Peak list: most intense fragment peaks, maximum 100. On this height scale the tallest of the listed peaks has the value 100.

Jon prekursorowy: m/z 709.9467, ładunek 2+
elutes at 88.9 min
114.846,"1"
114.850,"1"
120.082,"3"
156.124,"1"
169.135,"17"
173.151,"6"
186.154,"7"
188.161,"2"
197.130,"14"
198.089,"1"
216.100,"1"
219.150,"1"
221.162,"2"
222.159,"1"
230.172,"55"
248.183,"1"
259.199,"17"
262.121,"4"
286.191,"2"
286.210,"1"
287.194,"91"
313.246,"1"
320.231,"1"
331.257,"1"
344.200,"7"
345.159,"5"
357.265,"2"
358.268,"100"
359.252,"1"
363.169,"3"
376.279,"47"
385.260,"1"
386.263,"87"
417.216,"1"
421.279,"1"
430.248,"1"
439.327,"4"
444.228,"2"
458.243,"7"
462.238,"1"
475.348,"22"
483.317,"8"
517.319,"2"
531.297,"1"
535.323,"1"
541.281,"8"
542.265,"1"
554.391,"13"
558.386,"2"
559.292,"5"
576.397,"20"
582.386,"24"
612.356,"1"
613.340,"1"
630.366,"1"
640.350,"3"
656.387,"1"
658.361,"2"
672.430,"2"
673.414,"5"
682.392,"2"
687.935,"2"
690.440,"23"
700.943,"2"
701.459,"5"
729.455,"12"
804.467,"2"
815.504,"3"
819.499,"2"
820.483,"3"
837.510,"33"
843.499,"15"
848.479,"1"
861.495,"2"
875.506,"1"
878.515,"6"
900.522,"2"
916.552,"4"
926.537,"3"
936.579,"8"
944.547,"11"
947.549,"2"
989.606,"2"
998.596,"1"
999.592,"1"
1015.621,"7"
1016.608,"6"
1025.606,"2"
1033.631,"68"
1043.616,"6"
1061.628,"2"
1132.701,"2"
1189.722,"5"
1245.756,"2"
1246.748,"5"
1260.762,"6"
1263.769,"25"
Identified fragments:
mz,ion
376.279,y1 +K[TMT6plex]
475.348,y2 +V
576.397,y3 +T
690.440,y4 +N
837.510,y5 +F
936.579,y6 +V
1033.631,y7 +P
517.319,y7++
1132.701,y8 +V
287.194,b1 +[TMT6plex]-G
386.263,b2 +V
483.317,b3 +P
582.386,b4 +V
729.455,b5 +F
843.499,b6 +N
944.547,b7 +T
1043.616,b8 +V
359.252,y1-NH3
558.386,y3-H2O
672.430,y4-H2O
673.414,y4-NH3
819.499,y5-H2O
820.483,y5-NH3
1015.621,y7-H2O
1016.608,y7-NH3
926.537,b7-H2O
1025.606,b8-H2O
259.199,a1
358.268,a2
554.391,a4
701.459,a5
815.504,a6
916.552,a7
700.943,p-H2O++
169.135,internal-VP-CO
197.130,internal-VP
198.089,internal-NT-H2O
216.100,internal-NT
262.121,internal-FN
344.200,internal-PVF
345.159,internal-FNT-H2O
363.169,internal-FNT
458.243,internal-PVFN
462.238,internal-VFNT
559.292,internal-PVFNT
658.361,internal-PVFNTV
120.082,immonium F
230.172,cleaved tag
Possible peptides:
#1 [TMT6plex]-GVPVFNTVK[TMT6plex]	very high, 99%
Precursor error: +6.3 ppm; Share of listed intensity explained: 85%; Bond coverage: 8 of 8; Specificity: one end was not made by the enzyme

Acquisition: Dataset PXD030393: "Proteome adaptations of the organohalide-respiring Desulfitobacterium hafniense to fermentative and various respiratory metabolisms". Source organism: Desulfitobacterium hafniense DCB-2. Sample details: strain: DCB-2; material: cells; extract: OFF-Gel peptide fraction; fraction: 12. Proteins were digested with trypsin. Acquisition: HCD on Orbitrap Fusion Lumos.